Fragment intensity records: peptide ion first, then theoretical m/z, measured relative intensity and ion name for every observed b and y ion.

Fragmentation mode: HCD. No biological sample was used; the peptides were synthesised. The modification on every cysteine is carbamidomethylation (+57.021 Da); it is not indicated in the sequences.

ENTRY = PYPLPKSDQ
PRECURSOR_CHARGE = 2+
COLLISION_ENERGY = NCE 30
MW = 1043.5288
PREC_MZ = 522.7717
Mass	Height %	ion
147.076	56	y(1)
261.123	51	b(2)
349.135	2	y(3)
358.176	3	b(3)
392.714	26	y(7) 2+
471.260	3	b(4)
474.245	9	y(8) 2+
477.230	1	y(4)
574.283	93	y(5)
687.367	8	y(6)
784.420	100	y(7)
947.483	5	y(8)
END

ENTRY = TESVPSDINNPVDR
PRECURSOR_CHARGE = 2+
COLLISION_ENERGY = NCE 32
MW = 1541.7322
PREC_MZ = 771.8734
Mass	Height %	ion
175.119	10	y(1)
231.098	33	b(2)
290.146	2	y(2)
318.130	26	b(3)
417.198	2	b(4)
486.267	9	y(4)
563.778	25	y(10) 2+
600.310	4	y(5)
613.312	2	y(11) 2+
714.353	8	y(6)
827.437	9	y(7)
942.464	6	y(8)
1029.496	8	y(9)
1126.549	100	y(10)
1225.617	2	y(11)
1312.649	6	y(12)
END

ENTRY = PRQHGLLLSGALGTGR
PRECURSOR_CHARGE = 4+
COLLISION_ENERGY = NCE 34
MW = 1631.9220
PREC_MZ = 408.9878
Mass	Height %	ion
167.098	2	y(3) 2+
175.119	13	y(1)
232.140	10	y(2)
252.150	3	y(5) 2+
254.161	2	b(2)
260.143	2	b(4) 2+
288.654	26	b(5) 2+
333.188	11	y(3)
345.196	72	b(6) 2+
390.210	100	y(4)
401.738	61	b(7) 2+
458.280	16	b(8) 2+
501.796	7	b(9) 2+
503.294	19	y(5)
519.279	5	b(4)
530.307	25	b(10) 2+
565.825	6	b(11) 2+
574.331	2	y(6)
576.300	7	b(5)
631.352	2	y(7)
689.384	19	b(6)
690.391	6	y(14) 2+
802.468	16	b(7)
915.552	2	b(8)
1059.606	2	b(10)
END

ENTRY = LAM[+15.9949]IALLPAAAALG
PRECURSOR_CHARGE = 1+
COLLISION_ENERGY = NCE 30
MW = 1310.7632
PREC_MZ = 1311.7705
Mass	Height %	ion
185.128	2	b(2)
260.160	1	y(3)
332.164	32	b(3)
402.235	1	y(5)
445.248	24	b(4)
516.285	80	b(5)
570.325	31	y(7)
629.369	100	b(6)
683.409	6	y(8)
742.453	29	b(7)
839.506	1	b(8)
910.543	1	b(9)
981.580	3	b(10)
1052.617	2	b(11)
1123.654	3	b(12)
END

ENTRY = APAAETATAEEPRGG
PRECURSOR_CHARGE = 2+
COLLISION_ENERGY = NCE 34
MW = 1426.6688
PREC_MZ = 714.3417
Mass	Height %	ion
169.097	97	b(2)
240.134	100	b(3)
289.162	2	y(3)
311.171	37	b(4)
386.215	96	y(4)
440.214	20	b(5)
444.215	2	y(9) 2+
515.257	23	y(5)
541.262	11	b(6)
612.299	4	b(7)
644.300	19	y(6)
678.823	17	y(14) 2+
713.346	2	b(8)
715.337	36	y(7)
816.385	61	y(8)
887.422	55	y(9)
913.426	2	b(10)
988.469	82	y(10)
1117.512	50	y(11)
1188.549	42	y(12)
1259.586	40	y(13)
1356.639	2	y(14)
END

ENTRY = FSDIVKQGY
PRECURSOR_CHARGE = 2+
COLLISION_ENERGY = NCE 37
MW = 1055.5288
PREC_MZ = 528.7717
Mass	Height %	ion
182.081	40	y(1)
235.108	32	b(2)
239.103	12	y(2)
350.135	79	b(3)
367.161	32	y(3)
463.219	5	b(4)
495.256	100	y(4)
594.325	44	y(5)
690.382	3	b(6)
707.409	9	y(6)
818.441	1	b(7)
822.436	8	y(7)
909.468	9	y(8)
END

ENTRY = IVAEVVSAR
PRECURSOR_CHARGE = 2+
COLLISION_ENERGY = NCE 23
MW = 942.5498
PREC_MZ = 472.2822
Mass	Height %	ion
213.160	34	b(2)
284.197	6	b(3)
333.188	5	y(3)
366.206	2	y(7) 2+
413.239	4	b(4)
415.740	2	y(8) 2+
432.257	12	y(4)
512.308	3	b(5)
531.325	14	y(5)
660.367	13	y(6)
731.405	100	y(7)
830.473	9	y(8)
END